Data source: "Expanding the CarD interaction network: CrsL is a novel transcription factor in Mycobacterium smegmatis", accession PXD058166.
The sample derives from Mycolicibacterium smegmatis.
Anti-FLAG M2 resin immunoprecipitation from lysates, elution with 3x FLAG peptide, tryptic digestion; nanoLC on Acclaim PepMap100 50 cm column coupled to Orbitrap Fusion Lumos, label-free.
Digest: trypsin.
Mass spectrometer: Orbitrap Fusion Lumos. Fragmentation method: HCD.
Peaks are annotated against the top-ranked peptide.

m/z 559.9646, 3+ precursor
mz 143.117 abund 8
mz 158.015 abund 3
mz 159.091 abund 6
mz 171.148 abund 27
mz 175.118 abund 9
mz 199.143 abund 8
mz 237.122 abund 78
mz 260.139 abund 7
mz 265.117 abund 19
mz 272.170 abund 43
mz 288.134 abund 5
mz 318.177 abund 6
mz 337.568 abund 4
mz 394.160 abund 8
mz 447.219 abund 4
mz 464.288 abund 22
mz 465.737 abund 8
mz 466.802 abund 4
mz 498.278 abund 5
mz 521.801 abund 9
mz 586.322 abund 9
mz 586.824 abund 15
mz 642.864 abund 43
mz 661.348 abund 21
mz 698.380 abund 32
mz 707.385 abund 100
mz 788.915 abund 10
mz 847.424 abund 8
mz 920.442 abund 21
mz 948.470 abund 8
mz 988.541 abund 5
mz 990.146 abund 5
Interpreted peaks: 175.118: y1+, 237.122: a2+, 265.117: b2+, 394.160: b3+, 464.288: y8++, 498.278: y4-NH3+, 521.801: y9++, 586.322: y10++, 642.864: y11++, 698.380: y12-H2O++, 707.385: y12++, 788.915: y13++
Shortlist: {"TYELEDVTIVPSRR": 0.99}
Elemental formula: C73H120N20O25
Calculated mass: 1676.8733 Da
Precursor error: -0.8 ppm
Intensity explained: 61%
Backbone bonds with an ion: 7 of 13
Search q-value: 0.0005
Protein match: Uncharacterized oxidoreductase MSMEG_1603/MSMEI_1564 (MSMEG_1603, A0QSU4)
Position in protein: 13-26
Taxon: Mycolicibacterium smegmatis
Neutral mass: 1676.872 Da